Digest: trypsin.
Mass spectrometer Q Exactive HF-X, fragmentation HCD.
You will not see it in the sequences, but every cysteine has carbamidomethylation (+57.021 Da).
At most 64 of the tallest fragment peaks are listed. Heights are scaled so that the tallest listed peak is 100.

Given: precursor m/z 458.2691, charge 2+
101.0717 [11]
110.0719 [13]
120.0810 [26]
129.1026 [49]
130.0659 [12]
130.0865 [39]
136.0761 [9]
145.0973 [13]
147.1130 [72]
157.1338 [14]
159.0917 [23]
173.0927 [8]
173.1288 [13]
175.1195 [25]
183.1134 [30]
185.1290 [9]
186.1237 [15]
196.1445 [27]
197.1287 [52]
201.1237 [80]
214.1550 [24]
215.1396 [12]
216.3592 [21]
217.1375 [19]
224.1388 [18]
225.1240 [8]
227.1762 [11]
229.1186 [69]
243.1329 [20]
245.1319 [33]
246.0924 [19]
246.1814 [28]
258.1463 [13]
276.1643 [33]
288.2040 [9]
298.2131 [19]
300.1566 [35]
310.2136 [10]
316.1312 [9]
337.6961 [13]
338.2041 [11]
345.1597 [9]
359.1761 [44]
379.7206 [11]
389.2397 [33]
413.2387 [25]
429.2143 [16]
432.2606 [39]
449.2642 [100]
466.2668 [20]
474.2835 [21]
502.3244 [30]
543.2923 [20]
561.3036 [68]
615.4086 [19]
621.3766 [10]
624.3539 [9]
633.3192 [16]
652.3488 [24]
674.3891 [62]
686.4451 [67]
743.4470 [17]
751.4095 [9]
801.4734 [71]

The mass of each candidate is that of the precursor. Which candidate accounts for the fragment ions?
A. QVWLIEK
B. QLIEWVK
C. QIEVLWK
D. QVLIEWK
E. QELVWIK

Chosen: B (QLIEWVK).

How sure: secure
Peak labels: a1 at 101.0717, y1-H2O at 129.1026, y1-NH3 at 130.0865, y1 at 147.1130, W immonium at 159.0917, a2 at 214.1550, b2-H2O at 224.1388, b2-NH3 at 225.1240, y2 at 246.1814, y5++ at 337.6961, b3-NH3 at 338.2041, internal IEW at 429.2143, y3 at 432.2606, prec-H2O++ at 449.2642, b4-H2O at 466.2668, y4-H2O at 543.2923, y4 at 561.3036, b5-H2O at 652.3488, y5 at 674.3891, b6-H2O at 751.4095
Apparently also in the isolation window: LDALLLEK/2 at m/z 457.78, with b2 at 229.1186, b3 at 300.1566, y3 at 389.2397, b4 at 413.2387, y4 at 502.3244, y5 at 615.4086, y6 at 686.4451, y7 at 801.4734